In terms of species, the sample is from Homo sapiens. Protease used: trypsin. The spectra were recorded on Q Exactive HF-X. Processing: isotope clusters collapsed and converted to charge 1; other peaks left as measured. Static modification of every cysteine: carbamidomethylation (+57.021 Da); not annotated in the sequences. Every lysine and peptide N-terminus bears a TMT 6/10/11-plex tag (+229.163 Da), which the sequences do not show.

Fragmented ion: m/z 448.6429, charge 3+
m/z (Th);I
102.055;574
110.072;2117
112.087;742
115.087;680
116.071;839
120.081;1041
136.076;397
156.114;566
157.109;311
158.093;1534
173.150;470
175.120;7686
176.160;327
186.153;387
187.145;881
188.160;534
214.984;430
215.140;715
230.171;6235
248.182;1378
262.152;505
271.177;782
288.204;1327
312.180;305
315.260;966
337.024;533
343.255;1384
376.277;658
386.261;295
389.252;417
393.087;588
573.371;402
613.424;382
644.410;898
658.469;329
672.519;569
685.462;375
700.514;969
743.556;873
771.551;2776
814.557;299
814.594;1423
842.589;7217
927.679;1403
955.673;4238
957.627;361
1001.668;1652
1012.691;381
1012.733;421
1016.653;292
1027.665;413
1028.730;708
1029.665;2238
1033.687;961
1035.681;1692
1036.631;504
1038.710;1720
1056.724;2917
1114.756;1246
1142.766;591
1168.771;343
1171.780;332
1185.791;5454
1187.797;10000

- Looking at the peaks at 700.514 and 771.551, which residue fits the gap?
  The gap comes to 71.037. The residue that fits is alanine (A), residue mass 71.037.

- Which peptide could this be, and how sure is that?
  LKAAITIR
Reliability: 99%
Other possibilities: none

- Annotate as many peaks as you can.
  175.120 is y1, 288.204 is y2, 389.252 is y3, 573.371 is y5, 644.410 is y6, 1001.668 is y7, 343.255 is b1, 700.514 is b2, 771.551 is b3, 842.589 is b4, 955.673 is b5, 1056.724 is b6, 157.109 is y1-18, 158.093 is y1-17, 271.177 is y2-17, 1038.710 is b6-18, 315.260 is a1, 672.519 is a2, 743.556 is a3, 814.594 is a4, 927.679 is a5, 1028.730 is a6, 187.145 is int IT-28, 215.140 is int IT, 613.424 is int KAAI, 112.087 is imm. R-17, 230.171 is cleaved tag

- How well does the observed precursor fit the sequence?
  m/z (calc) = 448.6428; error = +0.2 ppm.

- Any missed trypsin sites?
  It contains 1, located after K2.

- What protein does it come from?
  ATP-binding cassette sub-family E member 1 (ABCE1, P61221), residues 253 to 260.